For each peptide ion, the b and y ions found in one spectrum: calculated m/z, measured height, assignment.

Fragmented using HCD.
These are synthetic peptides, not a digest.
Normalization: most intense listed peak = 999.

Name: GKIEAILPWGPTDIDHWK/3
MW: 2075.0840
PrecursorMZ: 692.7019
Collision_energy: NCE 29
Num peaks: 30
147.11 90 y1
186.12 390 b2
299.21 170 b3
333.19 150 y2
411.76 50 b8^2+
428.25 140 b4
470.25 210 y3
499.29 120 b5
506.25 629 y8^2+
533.31 70 b10^2+
534.76 509 y9^2+
585.28 130 y4
612.37 509 b6
627.80 70 y10^2+
676.33 999 y11^2+
698.36 130 y5
725.46 909 b7
732.87 320 y12^2+
789.41 60 y13^2+
813.39 220 y6
822.51 160 b8
824.93 40 y14^2+
914.44 200 y7
945.99 90 y16^2+
1008.59 150 b9
1011.49 639 y8
1065.61 230 b10
1068.51 829 y9
1254.59 210 y10
1351.64 390 y11

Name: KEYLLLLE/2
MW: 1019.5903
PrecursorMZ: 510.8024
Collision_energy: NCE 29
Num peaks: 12
148.06 699 y1
258.14 30 b2
261.14 559 y2
324.19 20 b5^2+
374.23 50 y3
380.73 30 b6^2+
421.21 30 b3
487.31 10 y4
534.29 80 b4
647.38 420 b5
760.46 999 b6
873.54 300 b7

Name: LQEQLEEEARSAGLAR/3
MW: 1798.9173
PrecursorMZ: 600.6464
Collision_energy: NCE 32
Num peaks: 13
175.12 30 y1
242.15 130 b2
371.19 20 b3
401.24 60 y8^2+
416.26 10 y4
465.76 40 y9^2+
530.28 100 y10^2+
574.33 20 y6
594.80 180 y11^2+
651.34 220 y12^2+
715.37 230 y13^2+
779.89 999 y14^2+
843.92 120 y15^2+